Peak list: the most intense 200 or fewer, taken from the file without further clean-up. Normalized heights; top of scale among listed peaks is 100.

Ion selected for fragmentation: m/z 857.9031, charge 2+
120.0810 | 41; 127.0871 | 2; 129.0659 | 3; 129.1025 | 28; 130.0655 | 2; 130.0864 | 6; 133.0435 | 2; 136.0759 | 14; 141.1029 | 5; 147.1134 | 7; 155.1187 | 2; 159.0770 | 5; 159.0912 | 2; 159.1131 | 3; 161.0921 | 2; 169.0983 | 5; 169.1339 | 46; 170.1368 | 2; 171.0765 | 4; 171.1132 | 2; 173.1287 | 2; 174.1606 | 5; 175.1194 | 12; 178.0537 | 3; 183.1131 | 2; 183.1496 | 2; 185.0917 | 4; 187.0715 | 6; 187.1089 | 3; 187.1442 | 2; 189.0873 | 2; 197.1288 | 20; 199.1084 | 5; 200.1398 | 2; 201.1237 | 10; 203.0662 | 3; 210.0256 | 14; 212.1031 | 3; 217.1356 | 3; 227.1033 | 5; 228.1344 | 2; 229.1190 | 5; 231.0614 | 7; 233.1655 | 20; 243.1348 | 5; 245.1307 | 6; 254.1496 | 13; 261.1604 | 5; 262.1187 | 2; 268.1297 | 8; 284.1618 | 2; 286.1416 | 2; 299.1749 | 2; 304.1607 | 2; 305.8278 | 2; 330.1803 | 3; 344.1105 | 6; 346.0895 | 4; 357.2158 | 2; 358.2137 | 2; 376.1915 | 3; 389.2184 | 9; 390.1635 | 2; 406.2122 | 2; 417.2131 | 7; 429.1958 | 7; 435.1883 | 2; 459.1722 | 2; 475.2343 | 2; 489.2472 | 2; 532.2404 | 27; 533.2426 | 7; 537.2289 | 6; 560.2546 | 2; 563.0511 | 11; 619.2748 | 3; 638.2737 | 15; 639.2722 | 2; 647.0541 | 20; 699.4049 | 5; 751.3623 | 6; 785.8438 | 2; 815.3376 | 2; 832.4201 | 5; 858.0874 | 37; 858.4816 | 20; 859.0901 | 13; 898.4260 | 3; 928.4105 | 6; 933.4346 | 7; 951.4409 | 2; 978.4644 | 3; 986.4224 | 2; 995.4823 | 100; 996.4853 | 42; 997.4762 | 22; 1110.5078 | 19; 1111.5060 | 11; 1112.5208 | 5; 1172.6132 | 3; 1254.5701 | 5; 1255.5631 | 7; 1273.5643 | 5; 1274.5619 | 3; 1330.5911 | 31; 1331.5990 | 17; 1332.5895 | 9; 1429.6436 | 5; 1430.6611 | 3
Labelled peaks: [(175.1194, "y1 +R"), (537.2289, "y4 +AC[+57.0215]M"), (638.2737, "y5 +T"), (751.3623, "y6 +I"), (898.4260, "y7 +F"), (995.4823, "y8 +P"), (1110.5078, "y9 +D"), (1273.5643, "y10 +Y"), (1330.5911, "y11 +G"), (1429.6436, "y12 +V"), (189.0873, "b2 +TS"), (286.1416, "b3 +P"), (978.4644, "y8-NH3"), (489.2472, "y8-H2O(2+)"), (1255.5631, "y10-H2O"), (171.0765, "b2-H2O"), (268.1297, "b3-H2O"), (161.0921, "a2"), (254.1496, "internal PVG"), (284.1618, "internal SPV"), (358.2137, "internal PFI"), (417.2131, "internal PVGY"), (435.1883, "internal VGYD"), (532.2404, "internal PVGYD"), (120.0810, "Imm-F"), (133.0435, "Imm-C(cam)"), (136.0759, "Imm-Y"), (533.2426, "internal PVGYD M+1"), (639.2722, "y5 M+1"), (996.4853, "y8 M+1"), (1111.5060, "y9 M+1"), (1274.5619, "y10 M+1"), (1331.5990, "y11 M+1")]
Peptide: TSPVGYDPFITAC[+57.0215]MR
Estimated confidence: very high, 99%
Not ruled out: none close
Modifications: carbamidomethylation on C13
Formula: C75H115N19O23S2
Precursor mass error: +3.6 ppm
Bond coverage: 11 of 14
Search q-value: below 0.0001
Residues the ladder does not order: T1-S2, A12-M14

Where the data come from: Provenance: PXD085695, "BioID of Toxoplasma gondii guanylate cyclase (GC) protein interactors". Sample source (organism): Toxoplasma gondii RH. Conditions of this sample: strain: RH; material: tachyzoites (purified from human foreskin fibroblasts); treatment: biotin 160 µM; time: 18 h; medium: D10 medium on human foreskin fibroblasts; extract: streptavidin pull-down of biotinylated proteins, on-bead trypsin digest. The digestion used trypsin. Run on Q Exactive.